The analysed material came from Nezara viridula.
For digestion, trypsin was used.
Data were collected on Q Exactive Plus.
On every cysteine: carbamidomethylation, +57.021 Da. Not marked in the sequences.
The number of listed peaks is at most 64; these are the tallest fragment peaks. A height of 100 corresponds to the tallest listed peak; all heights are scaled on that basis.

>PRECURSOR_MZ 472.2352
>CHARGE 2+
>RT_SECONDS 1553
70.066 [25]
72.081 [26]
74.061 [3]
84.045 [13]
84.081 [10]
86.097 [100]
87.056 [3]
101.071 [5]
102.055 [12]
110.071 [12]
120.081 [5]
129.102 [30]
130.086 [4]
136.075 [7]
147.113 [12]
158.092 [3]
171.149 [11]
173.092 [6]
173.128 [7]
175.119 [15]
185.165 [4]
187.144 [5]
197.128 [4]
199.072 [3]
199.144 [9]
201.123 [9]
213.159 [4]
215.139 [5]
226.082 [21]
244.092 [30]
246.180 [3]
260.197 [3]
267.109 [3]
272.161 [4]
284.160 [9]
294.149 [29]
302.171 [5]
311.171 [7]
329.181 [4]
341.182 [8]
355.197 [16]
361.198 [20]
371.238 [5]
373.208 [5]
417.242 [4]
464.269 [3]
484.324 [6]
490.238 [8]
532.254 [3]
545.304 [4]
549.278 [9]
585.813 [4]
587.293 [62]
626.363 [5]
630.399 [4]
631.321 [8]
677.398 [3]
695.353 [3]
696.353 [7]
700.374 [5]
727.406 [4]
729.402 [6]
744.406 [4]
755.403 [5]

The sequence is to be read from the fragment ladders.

Neutral mass 942.456 Da (precursor m/z 472.2352, 2+).

y-ion series, C-terminus onward, starting at 19.018 (water plus a proton):
y1 175.119: +156.101 = R
y2 361.198: +186.079 = W
y3 490.238: +129.040 = E
y4 587.293: +97.055 = P
y5 700.374: +113.081 = L/I
What is left from the last y ion to MH+: 243.09 = tentatively D + Q, or E + N, or G + W, order unknown

From these steps alone: [243.09]LPEWR. Mass does not tell L from I, so L stands for either.

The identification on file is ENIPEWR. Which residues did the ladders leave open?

243.09: EN, 243.086 by calculation
Whole peptide: calculated 942.456 Da, measured 942.456.

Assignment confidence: 99%
Ion assignments: imm. P 70.066, imm. E-H2O 84.045, imm. L/I 86.097, imm. N 87.056, a1 102.055, y1-NH3 158.092, y1 175.119, b2-H2O 226.082, b2 244.092, y4++ 294.149, a3 329.181, y2 361.198, y3 490.238, y4 587.293, y5 700.374